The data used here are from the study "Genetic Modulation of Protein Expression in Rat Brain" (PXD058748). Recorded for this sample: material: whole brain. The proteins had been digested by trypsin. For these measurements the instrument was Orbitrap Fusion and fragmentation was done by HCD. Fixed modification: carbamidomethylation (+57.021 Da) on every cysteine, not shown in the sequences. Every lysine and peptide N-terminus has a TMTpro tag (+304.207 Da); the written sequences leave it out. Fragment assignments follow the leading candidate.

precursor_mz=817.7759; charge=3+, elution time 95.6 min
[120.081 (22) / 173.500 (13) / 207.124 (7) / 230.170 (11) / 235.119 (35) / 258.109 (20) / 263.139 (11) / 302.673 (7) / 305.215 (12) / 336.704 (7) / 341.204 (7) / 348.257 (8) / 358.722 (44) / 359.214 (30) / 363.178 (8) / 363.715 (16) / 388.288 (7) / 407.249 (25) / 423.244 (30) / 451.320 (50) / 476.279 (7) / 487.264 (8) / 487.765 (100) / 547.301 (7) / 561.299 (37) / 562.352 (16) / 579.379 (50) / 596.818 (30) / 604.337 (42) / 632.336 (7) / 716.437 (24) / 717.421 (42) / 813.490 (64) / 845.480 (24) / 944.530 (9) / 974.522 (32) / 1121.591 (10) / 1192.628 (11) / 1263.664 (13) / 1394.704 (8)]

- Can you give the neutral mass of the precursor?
  In daltons, 2450.306, from (m/z − 1.00728) × 3.

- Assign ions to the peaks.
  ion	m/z
y1 +K	451.320
y2 +Q	579.379
y3 +H	716.437
y3++	358.722
y4 +P	813.490
y4++	407.249
y5 +M	944.530
b2 +GN	476.279
b3 +Q	604.337
b4 +L	717.421
b5 +Q	845.480
b6 +E	974.522
b7 +F	1121.591
b8 +A	1192.628
b9 +A	1263.664
b10 +M	1394.704
y2-NH3	562.352
PH-CO internal	207.124
PH internal	235.119
QE internal	258.109
PHQ internal	363.178
imm F	120.081
intact tag	305.215

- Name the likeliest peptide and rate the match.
  1) GNQLQEFAAMLMPHQK (prob. 0.99)

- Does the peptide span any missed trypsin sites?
  None were missed.

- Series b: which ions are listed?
  b2, b3, b4, b5, b6, b7, b8, b9 and b10.